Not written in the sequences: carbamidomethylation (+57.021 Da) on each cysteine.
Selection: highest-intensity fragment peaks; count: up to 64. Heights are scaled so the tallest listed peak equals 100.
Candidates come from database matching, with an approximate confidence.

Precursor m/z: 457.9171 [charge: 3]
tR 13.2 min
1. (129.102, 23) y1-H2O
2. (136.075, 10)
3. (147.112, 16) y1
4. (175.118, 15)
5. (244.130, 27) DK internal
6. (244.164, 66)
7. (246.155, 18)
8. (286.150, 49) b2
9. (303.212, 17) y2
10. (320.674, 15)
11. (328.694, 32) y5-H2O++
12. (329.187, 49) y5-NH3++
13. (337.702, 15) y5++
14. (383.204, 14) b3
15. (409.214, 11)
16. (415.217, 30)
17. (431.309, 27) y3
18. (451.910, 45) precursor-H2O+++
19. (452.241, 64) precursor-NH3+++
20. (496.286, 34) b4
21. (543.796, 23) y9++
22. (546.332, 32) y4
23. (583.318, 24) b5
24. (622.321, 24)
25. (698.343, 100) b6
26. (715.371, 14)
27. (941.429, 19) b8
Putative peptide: [Acetyl]-SRPLSDQDKRK
Estimated probability: 99%
Modifications: acetylation on the N-terminus
Chemical formula: C56H98N20O20
Error: +2.1 ppm
Matched intensity: 75%
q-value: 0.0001
Order not shown by the fragments: S1-R2

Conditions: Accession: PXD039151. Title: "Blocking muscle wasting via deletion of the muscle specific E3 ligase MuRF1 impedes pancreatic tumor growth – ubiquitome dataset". Species: Mus musculus. The study asks whether the muscle-specific E3 ubiquitin ligase MuRF1 is required for muscle wasting caused by pancreatic cancer. Wild-type and MuRF1 knockout mice received orthotopic KPC pancreatic tumor cells or saline (sham), and tibialis anterior muscles were collected over tumor progression. This dataset covers the ubiquitinome, measured on pooled muscle samples per group. Proteolysis was carried out with trypsin. Measured on Orbitrap Fusion Lumos (HCD).